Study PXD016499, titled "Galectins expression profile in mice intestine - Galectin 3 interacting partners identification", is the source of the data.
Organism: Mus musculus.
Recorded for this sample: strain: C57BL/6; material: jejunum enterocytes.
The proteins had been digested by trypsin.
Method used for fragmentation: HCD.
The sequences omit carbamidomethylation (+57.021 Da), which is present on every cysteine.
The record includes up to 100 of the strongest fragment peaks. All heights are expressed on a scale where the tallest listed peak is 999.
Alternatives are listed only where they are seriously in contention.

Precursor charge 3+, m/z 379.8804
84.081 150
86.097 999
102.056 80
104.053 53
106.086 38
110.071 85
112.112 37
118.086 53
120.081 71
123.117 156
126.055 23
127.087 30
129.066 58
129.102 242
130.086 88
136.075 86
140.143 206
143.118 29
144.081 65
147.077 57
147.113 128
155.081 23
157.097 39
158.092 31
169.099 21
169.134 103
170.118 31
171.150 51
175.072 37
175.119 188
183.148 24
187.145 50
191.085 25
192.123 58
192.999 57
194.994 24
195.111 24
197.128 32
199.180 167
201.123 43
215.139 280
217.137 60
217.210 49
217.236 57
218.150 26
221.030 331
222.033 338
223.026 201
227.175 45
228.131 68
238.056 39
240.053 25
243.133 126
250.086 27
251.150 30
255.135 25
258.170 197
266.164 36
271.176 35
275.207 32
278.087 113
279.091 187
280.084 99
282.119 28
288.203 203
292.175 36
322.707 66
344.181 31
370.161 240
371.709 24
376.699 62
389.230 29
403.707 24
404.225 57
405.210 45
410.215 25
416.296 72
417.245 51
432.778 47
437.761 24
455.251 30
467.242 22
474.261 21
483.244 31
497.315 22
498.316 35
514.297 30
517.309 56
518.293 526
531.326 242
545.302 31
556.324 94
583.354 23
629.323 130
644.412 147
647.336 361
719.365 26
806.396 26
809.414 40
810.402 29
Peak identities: 86.097 Imm-L/I, 129.102 y1-H2O, 370.161 b3, 84.081 Imm-K-NH3, 147.113 y1, 556.324 y5, 130.086 y1-NH3, 110.071 Imm-H, 112.112 a1, 275.207 y2, 483.244 b4, 455.251 a4, 255.135 b2
Top hit: [+26.0157]-IDDIVSGHKK (0.55); or none of these (0.45)
Neutral mass: 1136.619 Da